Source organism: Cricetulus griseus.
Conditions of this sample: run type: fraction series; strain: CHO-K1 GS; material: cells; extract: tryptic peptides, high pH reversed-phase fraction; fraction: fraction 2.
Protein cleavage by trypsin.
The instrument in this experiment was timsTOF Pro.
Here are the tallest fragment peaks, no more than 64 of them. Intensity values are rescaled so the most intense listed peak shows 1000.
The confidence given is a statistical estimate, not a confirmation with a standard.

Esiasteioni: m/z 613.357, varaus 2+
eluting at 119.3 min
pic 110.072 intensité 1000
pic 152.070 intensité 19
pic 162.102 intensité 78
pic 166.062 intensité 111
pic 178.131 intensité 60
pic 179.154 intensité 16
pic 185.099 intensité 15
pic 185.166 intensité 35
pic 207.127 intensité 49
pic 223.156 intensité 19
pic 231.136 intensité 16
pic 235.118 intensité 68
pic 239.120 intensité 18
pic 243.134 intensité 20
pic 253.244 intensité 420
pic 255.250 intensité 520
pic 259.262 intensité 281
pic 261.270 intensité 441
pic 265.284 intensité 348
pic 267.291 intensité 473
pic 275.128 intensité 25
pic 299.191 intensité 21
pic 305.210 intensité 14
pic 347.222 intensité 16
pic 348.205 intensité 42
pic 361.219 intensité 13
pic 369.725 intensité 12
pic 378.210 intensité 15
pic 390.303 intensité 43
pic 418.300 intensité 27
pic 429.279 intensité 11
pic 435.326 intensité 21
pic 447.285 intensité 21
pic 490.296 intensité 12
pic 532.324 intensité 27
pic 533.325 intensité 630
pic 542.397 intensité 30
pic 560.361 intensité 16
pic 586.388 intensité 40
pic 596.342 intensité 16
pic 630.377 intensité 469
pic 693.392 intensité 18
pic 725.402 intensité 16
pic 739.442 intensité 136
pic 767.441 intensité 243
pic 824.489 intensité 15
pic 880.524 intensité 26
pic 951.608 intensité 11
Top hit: (tmtpro)-LDPHLVLD
Conf.: 0.98
Other candidates: nothing close
Chemical formula: C50[13C]7H93N11[15N]2O16
Intensity explained: 46%
Backbone bonds with an ion: 6 of 7
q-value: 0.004
Residues whose order the peaks leave open: L7-D8
Assignments:
pic 110.072 intensité 1000 immonium H
pic 152.070 intensité 19 unassigned
pic 162.102 intensité 78 unassigned
pic 166.062 intensité 111 unassigned
pic 178.131 intensité 60 unassigned
pic 179.154 intensité 16 unassigned
pic 185.099 intensité 15 unassigned
pic 185.166 intensité 35 unassigned
pic 207.127 intensité 49 unassigned
pic 223.156 intensité 19 unassigned
pic 231.136 intensité 16 unassigned
pic 235.118 intensité 68 PH internal
pic 239.120 intensité 18 unassigned
pic 243.134 intensité 20 unassigned
pic 253.244 intensité 420 unassigned
pic 255.250 intensité 520 unassigned
pic 259.262 intensité 281 unassigned
pic 261.270 intensité 441 unassigned
pic 265.284 intensité 348 unassigned
pic 267.291 intensité 473 unassigned
pic 275.128 intensité 25 unassigned
pic 299.191 intensité 21 unassigned
pic 305.210 intensité 14 unassigned
pic 347.222 intensité 16 unassigned
pic 348.205 intensité 42 PHL internal
pic 361.219 intensité 13 unassigned
pic 369.725 intensité 12 unassigned
pic 378.210 intensité 15 unassigned
pic 390.303 intensité 43 a1+
pic 418.300 intensité 27 b1+
pic 429.279 intensité 11 unassigned
pic 435.326 intensité 21 unassigned
pic 447.285 intensité 21 unassigned
pic 490.296 intensité 12 b6++
pic 532.324 intensité 27 unassigned
pic 533.325 intensité 630 b2+
pic 542.397 intensité 30 unassigned
pic 560.361 intensité 16 unassigned
pic 586.388 intensité 40 unassigned
pic 596.342 intensité 16 y5+
pic 630.377 intensité 469 b3+
pic 693.392 intensité 18 y6+
pic 725.402 intensité 16 unassigned
pic 739.442 intensité 136 a4+
pic 767.441 intensité 243 b4+
pic 824.489 intensité 15 unassigned
pic 880.524 intensité 26 b5+
pic 951.608 intensité 11 unassigned